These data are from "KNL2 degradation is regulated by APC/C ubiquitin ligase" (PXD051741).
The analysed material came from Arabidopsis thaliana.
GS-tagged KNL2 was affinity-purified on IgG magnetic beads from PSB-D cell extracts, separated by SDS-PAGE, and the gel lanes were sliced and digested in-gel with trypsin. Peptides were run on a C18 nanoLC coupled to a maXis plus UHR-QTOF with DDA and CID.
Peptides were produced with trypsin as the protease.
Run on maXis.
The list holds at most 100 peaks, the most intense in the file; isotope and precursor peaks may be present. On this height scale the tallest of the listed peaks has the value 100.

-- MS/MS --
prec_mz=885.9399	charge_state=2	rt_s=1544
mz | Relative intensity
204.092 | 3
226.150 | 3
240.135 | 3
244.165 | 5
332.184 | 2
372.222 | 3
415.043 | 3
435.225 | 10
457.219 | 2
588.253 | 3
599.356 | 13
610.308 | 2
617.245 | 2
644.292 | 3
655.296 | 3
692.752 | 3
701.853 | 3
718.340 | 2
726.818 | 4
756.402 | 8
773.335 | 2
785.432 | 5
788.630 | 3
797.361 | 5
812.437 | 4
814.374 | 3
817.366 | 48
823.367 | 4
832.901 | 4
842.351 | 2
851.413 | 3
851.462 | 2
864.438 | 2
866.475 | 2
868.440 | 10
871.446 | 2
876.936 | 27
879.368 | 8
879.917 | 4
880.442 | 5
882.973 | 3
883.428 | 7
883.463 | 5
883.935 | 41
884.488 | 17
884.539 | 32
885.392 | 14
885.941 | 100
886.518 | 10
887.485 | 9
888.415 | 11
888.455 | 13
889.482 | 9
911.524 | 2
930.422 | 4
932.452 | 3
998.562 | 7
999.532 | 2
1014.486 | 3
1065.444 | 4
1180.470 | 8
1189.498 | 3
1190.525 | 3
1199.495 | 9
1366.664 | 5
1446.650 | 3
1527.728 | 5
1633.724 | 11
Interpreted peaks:
ion	m/z
y(2)	244.17
y(3)	372.22
b(5)	644.29
b(6)	773.34
y(7)	812.44
b(7)-H2O	842.35
parent-H2O^2	876.94
parent^2	885.94
y(8)	911.52
y(9)	998.56
y(12)-H2O	1366.66
b(13)	1527.73
Proposed peptide: EEKQEESVTEPLQPK
Match probability: 0.90
Monoisotopic mass: 1769.8683 Da | Precursor mass error: -1.7 ppm | Cleavages seen: 6 of 14 | Neutral mass: 1769.865 Da